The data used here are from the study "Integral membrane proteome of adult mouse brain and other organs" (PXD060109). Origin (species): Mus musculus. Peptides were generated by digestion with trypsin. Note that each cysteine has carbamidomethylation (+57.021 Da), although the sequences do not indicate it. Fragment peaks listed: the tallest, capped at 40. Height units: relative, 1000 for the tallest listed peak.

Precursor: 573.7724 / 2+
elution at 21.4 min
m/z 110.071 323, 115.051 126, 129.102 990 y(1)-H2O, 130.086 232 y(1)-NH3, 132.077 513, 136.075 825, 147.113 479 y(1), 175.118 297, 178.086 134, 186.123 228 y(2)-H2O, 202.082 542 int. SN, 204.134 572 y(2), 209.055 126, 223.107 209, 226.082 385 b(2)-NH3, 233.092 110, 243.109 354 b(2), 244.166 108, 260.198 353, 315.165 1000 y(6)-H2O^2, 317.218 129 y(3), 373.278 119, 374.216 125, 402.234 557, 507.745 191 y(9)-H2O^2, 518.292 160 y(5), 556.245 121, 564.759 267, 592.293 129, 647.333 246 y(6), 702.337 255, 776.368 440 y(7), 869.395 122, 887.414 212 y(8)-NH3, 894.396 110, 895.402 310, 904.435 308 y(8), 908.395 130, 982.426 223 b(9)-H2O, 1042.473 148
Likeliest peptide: NQQEESNIGK
Confidence in the match: firm
Molecular formula: C45H75N15O20
Intensity explained: 55%
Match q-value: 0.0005
From protein: Atrial natriuretic peptide receptor 3 (Npr3, P70180)